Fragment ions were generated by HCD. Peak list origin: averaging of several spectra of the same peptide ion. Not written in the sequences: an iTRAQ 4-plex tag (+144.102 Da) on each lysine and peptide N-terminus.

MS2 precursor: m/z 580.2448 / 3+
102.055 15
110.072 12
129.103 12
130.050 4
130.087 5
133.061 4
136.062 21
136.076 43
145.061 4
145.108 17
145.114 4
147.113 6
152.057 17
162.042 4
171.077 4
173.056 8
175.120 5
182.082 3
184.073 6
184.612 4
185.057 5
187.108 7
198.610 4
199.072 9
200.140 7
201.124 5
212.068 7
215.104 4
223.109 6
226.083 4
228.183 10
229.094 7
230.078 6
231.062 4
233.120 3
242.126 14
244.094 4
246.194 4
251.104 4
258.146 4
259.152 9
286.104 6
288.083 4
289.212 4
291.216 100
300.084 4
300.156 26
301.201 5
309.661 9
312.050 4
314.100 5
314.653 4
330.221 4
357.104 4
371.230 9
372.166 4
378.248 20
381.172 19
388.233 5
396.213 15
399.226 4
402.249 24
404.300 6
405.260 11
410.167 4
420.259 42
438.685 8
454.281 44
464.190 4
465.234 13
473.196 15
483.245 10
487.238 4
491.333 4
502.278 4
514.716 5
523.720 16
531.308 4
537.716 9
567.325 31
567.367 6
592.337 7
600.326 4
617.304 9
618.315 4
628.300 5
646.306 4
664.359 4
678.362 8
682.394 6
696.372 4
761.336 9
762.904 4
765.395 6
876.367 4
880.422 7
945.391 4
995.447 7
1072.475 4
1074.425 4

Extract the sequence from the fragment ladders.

The precursor m/z of 580.2448 at charge 3+ translates to a neutral mass of 1737.713 Da.

Beginning at water plus a proton (19.018), read the y ions from the C-terminus:
y1 291.216: +272.198 = K(+144.10)
y2 420.259: +129.043 = E
y3 567.325: +147.066 = F
y4 696.372: +129.047 = E
From the end of the y ladder to the whole peptide (MH+): 1042.35 = a stretch of undetermined residues

b ladder, read from the N-terminal end, beginning with a proton (1.007):
b1 259.152: +258.145 = N with the terminal +144.10
b2 396.213: +137.061 = H
b3 483.245: +87.032 = S
b4 646.306: +163.061 = Y
b5 761.336: +115.030 = D
b6 876.367: +115.031 = D

Across the two ladders, b 876.367 to the complement of y 696.372: 166.99 = S(+79.97)

For the matched peptide, NHSYDDS(ph)EFEK, the calculated mass is 1737.713 Da.

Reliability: 99%
Annotated peaks: 102.055: imm. E; 110.072: imm. H; 136.076: imm. Y; 145.108: cleaved tag; 198.610: b2++; 223.109: int. SY-CO; 231.062: int. DD; 233.120: b3-H2O++; 242.126: b3++; 251.104: int. SY; 259.152: b1+; 291.216: y1+; 314.653: b4-H2O++; 372.166: b5-H2O++; 381.172: b5++; 396.213: b2+; 402.249: y2-H2O+; 420.259: y2+; 438.685: b6++; 465.234: b3-H2O+; 473.196: b7-H3PO4++; 483.245: b3+; 537.716: b8-H3PO4++; 567.325: y3+; 618.315: a4+; 628.300: b4-H2O+; 646.306: b4+; 678.362: y4-H2O+; 696.372: y4+; 761.336: b5+; 765.395: y5-H3PO4+; 876.367: b6+; 880.422: y6-H3PO4+; 945.391: b7-H3PO4+; 995.447: y7-H3PO4+; 1074.425: b8-H3PO4+